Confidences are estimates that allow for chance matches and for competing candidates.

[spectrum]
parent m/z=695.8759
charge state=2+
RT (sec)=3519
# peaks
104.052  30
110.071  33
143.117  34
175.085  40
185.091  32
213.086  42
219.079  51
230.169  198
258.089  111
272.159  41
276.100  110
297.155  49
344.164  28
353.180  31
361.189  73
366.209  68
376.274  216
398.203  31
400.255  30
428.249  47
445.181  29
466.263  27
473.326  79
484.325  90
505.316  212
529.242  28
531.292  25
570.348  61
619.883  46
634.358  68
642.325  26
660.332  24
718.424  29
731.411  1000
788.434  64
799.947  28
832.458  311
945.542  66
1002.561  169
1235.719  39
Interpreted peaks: 376.274 y1; 505.316 y2; 634.358 y3; 731.411 y4; 832.458 y5; 945.542 y6; 1002.561 y7; 219.079 b2; 276.100 b3; 660.332 b7; 258.089 b3-H2O; 642.325 b7-H2O; 272.159 GLT internal; 104.052 M immonium; 230.169 whole tag
ID: MSGLGLTPEEK[TMT6plex]
Est. probability: 99%
Modified residues: a TMT 6/10/11-plex tag on K11
Chemical formula: C57[13C]4H104N13[15N]O20S
Precursor mass error: -0.3 ppm
Explained intensity: 71%
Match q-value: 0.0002
Precursor neutral mass: 1389.737 Da
Order not fixed by the main ion series: M1-S2

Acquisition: Organism(s): Felis catus. Recorded for this sample: material: kidney cortex. Proteins were digested with trypsin. Instrument used: Orbitrap Fusion Lumos.